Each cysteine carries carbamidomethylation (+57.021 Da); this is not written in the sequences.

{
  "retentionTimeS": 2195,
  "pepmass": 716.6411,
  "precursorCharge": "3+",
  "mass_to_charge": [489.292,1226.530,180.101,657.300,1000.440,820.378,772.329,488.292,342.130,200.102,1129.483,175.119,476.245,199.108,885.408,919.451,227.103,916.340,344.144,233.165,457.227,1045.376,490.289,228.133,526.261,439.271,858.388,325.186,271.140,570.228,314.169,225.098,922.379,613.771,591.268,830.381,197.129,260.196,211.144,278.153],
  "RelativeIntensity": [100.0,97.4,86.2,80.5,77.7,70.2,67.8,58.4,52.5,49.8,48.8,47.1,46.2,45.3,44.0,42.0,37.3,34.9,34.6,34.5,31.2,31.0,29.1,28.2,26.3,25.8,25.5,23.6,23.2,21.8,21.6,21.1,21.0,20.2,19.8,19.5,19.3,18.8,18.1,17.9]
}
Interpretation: LM(+15.99)DHGQSHPEDIDMYSTR - very strong
Elemental formula: C88H134N26O33S2
Precursor error: -1.6 ppm
Explained intensity: 42%
Species: Homo sapiens
Measured neutral mass: 2146.901 Da
Order not fixed by the main ion series: L1-G5, Q6-H8, Y15-T17
Fragment ions: 1226.53 = y10, 657.30 = y5, 1000.44 = y8, 772.33 = y6, 342.13 = internal PED, 1129.48 = y9, 175.12 = y1, 885.41 = y7, 344.14 = internal DID, 526.26 = y4, 858.39 = b8-CH4SO, 570.23 = b5, 922.38 = b8, 613.77 = y10^2, 197.13 = b2-CH4SO

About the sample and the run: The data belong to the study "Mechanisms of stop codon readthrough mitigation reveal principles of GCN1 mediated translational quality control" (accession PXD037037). Organisms in this study: Caenorhabditis elegans and Homo sapiens. The proteins were cleaved with trypsin. Run on Q Exactive HF, fragmented with HCD.